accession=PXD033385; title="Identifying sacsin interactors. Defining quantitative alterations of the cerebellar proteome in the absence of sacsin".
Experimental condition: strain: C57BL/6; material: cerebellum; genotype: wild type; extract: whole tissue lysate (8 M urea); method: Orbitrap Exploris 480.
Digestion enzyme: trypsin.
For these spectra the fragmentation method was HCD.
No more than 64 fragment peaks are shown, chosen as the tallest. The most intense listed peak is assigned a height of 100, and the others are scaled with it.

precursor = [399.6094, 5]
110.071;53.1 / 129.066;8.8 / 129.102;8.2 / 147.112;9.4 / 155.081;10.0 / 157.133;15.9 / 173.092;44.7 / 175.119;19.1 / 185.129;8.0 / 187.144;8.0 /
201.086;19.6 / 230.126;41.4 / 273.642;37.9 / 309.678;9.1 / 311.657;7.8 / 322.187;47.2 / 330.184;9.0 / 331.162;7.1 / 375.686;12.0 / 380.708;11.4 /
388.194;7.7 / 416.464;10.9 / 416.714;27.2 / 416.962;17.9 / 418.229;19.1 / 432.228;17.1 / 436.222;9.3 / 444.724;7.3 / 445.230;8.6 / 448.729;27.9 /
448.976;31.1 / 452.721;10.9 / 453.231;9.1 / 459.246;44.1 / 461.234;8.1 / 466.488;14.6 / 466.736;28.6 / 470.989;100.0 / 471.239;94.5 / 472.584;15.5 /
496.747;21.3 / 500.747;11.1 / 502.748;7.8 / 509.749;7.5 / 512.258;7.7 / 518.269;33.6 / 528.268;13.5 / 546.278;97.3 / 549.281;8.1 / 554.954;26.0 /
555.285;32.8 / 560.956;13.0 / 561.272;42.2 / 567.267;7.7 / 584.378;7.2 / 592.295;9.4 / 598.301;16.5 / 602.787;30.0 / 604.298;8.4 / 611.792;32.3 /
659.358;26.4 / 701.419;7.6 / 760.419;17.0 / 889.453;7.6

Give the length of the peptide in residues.
16 residues in total.

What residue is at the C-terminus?
Arginine [R].

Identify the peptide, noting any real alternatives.
LAEQHRQIEETLSHFR [99%]

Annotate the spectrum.
y4 at 546.278 | immonium H at 110.071 | y2 at 322.187 | internal AE-CO at 173.092 | y3 at 459.246 | b5-H2O at 561.272 | y3++ at 230.126 | y4++ at 273.642 | y12+++ at 518.269 | y5 at 659.358 | internal AE at 201.086 | y1 at 175.119 | b7++ at 432.228 | a2 at 157.133 | y11+++ at 472.584 | y4-H2O at 528.268 | y13+++ at 560.956 | y6++ at 380.708 | y8-H2O++ at 500.747 | y7-H2O++ at 436.222 | y5++ at 330.184 | y7++ at 445.230 | b2 at 185.129 | y7 at 889.453 | y8++ at 509.749

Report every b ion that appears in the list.
b2 and b7.

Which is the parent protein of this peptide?
Hexokinase-1 (Hk1, P17710, Mus musculus), residues 519 to 534.